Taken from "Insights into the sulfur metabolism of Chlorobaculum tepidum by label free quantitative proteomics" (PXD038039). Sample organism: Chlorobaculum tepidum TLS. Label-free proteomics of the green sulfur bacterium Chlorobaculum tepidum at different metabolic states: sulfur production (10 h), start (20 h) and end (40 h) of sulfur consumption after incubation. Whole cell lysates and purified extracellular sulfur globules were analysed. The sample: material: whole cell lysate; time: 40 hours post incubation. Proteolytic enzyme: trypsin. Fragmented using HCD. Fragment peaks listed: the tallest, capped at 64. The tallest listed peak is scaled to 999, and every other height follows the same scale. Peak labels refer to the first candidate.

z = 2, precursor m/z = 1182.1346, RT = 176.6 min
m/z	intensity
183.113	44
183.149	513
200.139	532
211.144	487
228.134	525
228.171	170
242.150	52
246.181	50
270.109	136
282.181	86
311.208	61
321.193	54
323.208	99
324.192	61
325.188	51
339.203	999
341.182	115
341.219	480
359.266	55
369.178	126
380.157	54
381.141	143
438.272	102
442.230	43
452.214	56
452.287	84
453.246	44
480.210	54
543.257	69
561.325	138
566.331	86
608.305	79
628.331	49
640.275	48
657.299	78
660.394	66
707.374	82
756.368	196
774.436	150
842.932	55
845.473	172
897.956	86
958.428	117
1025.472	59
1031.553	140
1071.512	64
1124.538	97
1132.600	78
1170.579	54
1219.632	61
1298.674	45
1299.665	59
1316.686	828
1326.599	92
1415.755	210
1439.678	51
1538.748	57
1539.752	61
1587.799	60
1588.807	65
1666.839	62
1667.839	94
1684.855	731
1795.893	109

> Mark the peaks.
339.20	internal PIQ
1316.69	y12
1684.86	y16
200.14	a2
228.13	b2
183.15	internal LP-CO
211.14	internal LP
341.22	b3
1415.76	y13
845.47	y8
228.17	y2-H2O
774.44	y7
1031.55	y9
561.33	y5
270.11	internal PGD
369.18	internal PGDV
1795.89	y17-NH3
438.27	b4
323.21	b3-H2O
1667.84	y16-NH3
897.96	y17-H2O 2+
452.29	internal LPIQ
608.31	internal PIQPGD
657.30	internal PSTWAN
1132.60	y10
543.26	internal PSTWA
660.39	y6
1588.81	y15 isotope
1666.84	y16-H2O
1219.63	y11
324.19	b3-NH3
1587.80	y15
1299.67	y12-NH3
842.93	y16 2+
359.27	y3
242.15	internal IQ
246.18	y2
1298.67	y12-H2O

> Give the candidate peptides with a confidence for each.
NLLPIQPGDVPSTWANVSDLVK, very strong

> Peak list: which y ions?
y2, y3, y5, y6, y7, y8, y9, y10, y11, y12, y13, y15 and y16.